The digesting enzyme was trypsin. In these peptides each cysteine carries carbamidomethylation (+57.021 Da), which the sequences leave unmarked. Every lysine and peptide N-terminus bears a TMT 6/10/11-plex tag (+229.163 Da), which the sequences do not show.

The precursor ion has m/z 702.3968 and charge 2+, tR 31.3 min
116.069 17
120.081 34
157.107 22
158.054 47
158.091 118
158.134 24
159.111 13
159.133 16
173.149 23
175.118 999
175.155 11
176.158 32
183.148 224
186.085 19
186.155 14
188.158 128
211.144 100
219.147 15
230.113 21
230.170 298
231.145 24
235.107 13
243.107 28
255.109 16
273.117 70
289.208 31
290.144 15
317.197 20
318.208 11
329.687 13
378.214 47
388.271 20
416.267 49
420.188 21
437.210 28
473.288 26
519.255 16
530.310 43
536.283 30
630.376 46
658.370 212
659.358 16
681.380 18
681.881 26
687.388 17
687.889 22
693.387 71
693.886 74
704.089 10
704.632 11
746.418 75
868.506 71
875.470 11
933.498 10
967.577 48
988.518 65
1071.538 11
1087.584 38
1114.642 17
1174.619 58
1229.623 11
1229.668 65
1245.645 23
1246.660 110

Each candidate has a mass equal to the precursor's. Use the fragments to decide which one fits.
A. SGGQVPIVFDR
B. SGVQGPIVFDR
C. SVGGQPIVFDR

It's C: SVGGQPIVFDR. Matches among the b and y ions: 12 for A, 13 for B and 16 for C.

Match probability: 99%
Fragment matches: imm. F 120.08, y1-H2O 157.11, y1-NH3 158.09, y1 175.12, int(PI-CO) 183.15, int(GQ) 186.09, int(PI) 211.14, whole tag 230.17, int(GGQ) 243.11, y2-NH3 273.12, a1 289.21, y2 290.14, b1 317.20, a2 388.27, b2 416.27, y3-NH3 420.19, y3 437.21, b3 473.29, y4-NH3 519.26, b4 530.31, y4 536.28, a5 630.38, b5 658.37, precursor-H2O(2+) 693.39, precursor-NH3(2+) 693.89, y6 746.42, b7 868.51, b8 967.58, y9 988.52, y10 1087.58, b9 1114.64, b10 1229.67